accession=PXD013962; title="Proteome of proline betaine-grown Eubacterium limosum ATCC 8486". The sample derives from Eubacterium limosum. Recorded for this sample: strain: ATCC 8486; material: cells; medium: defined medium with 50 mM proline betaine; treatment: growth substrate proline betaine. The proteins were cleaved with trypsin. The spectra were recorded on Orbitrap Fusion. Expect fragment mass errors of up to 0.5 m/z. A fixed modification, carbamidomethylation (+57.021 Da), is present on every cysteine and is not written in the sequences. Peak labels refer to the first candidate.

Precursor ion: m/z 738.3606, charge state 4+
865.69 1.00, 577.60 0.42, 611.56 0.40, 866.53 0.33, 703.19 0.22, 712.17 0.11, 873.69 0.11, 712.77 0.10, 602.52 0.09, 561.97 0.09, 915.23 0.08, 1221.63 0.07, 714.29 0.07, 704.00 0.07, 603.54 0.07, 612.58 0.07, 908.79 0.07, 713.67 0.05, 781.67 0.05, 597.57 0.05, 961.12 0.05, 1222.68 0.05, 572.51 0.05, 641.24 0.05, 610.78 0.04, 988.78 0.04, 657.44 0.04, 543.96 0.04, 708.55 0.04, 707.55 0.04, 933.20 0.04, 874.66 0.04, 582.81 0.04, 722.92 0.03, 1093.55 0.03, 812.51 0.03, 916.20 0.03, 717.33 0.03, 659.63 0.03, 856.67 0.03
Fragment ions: 865.69 y16 2+ | 577.60 y16 3+ | 611.56 b11 2+ | 602.52 b11-H2O 2+ | 561.97 b10 2+ | 915.23 y17 2+ | 988.78 y18 2+ | 933.20 b18 2+ | 812.51 b8
Best candidate: KVPDTN(+0.98)GVYM(+15.99)VPAFTGLGAPHWDAYAR
Match confidence: likely
Also possible: none found